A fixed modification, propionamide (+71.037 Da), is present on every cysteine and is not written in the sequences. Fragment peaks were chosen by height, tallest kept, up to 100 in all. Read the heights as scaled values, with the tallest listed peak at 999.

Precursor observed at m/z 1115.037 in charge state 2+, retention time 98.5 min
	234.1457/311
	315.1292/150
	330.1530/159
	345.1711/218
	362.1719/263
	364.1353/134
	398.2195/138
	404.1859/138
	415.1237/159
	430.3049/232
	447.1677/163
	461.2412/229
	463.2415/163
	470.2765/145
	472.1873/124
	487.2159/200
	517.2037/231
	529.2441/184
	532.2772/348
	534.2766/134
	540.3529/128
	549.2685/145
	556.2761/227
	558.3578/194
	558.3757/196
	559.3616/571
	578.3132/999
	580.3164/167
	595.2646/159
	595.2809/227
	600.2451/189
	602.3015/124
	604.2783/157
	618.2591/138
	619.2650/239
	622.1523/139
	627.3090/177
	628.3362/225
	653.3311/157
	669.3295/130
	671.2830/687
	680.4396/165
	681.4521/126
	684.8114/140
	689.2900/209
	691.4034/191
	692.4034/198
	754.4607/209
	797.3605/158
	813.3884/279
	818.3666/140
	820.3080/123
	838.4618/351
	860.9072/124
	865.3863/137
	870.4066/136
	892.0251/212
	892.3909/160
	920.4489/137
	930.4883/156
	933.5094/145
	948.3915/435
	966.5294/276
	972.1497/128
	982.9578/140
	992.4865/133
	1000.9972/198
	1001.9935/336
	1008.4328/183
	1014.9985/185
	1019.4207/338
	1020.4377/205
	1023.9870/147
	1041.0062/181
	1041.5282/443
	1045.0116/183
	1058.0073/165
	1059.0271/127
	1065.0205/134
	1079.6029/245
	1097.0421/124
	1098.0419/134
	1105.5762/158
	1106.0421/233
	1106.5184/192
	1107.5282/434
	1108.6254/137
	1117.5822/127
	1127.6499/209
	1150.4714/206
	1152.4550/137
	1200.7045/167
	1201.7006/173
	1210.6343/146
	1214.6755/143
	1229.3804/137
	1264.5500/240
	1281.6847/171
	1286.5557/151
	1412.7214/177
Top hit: AMQDATAQMAMLQFISSGLSK (confidence 0.99)
Share of listed intensity explained: 29%
Bonds covered: 12 of 20
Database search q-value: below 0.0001
From protein: Aconitate hydratase, mitochondrial (ACO2, Q99798)
Organism: Homo sapiens
Precursor neutral mass: 2228.059 Da
Termini: one end was not made by the enzyme
Interpreted peaks: {"234.1457": "y2", "578.3132": "y6", "691.4034": "y7", "838.4618": "y8", "966.5294": "y9", "1079.6029": "y10", "1210.6343": "y11", "1281.6847": "y12", "1412.7214": "y13", "517.2037": "b5", "618.2591": "b6", "689.2900": "b7", "948.3915": "b9", "1019.4207": "b10", "1150.4714": "b11", "600.2451": "b6-H2O", "671.2830": "b7-H2O", "1106.0421": "prec-H2O++", "1106.5184": "prec-NH3++", "315.1292": "int(QDA)"}

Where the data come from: The sample was sourced from Homo sapiens. Recorded for this sample: material: cerebral cortex; clinical group: Alzheimer disease; extract: sarkosyl-insoluble fraction. The proteins had been digested by trypsin. Measurements were performed with timsTOF Pro as the instrument.